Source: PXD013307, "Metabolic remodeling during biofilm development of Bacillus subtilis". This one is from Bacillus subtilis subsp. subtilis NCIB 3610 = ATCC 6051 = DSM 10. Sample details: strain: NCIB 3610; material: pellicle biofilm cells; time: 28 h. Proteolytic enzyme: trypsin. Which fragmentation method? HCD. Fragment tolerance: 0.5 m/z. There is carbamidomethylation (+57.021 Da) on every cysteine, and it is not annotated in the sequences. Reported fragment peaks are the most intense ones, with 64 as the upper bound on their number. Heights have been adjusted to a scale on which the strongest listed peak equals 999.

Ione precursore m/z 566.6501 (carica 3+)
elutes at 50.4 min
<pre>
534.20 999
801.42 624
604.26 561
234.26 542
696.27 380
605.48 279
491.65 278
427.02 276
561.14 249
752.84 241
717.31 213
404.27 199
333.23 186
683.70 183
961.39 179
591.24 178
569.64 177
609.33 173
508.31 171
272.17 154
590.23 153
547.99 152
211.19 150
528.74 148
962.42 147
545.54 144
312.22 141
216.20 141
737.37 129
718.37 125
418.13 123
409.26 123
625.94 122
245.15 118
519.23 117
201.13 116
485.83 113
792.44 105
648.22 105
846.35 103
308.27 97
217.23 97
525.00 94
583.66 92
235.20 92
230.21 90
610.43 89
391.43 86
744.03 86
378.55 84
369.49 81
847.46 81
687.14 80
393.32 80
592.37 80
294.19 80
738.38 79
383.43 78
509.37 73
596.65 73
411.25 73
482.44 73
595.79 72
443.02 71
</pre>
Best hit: PPLTVTKDEIAEAVSK, 99%
Mods: none | Formula: C75H128N18O26 | Calculated mass: 1696.9247 Da | Precursor error: +2.2 ppm | Share of listed intensity explained: 55% | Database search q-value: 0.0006 | Source protein: Acetylornithine aminotransferase (argD, P36839) | Species: Bacillus subtilis | Observed mass: 1696.928 Da
What each peak is: y2 (234.26); b3 (308.27); y3 (333.23); b7(2+) (369.49); y4 (404.27); b4 (409.26); b8(2+) (427.02); b9-18(2+) (482.44); b5 (508.31); b5 13C (509.37); y15(3+) (534.20); y10(2+) (545.54); b10(2+) (547.99); b11(2+) (583.66); y11(2+) (595.79); y6 (604.26); b6 (609.33); b6 13C (610.43); y13(2+) (696.27); y7 (717.31); y7 13C (718.37); b7 (737.37); b7 13C (738.38); y15(2+) (801.42); y8 (846.35); y9 (961.39)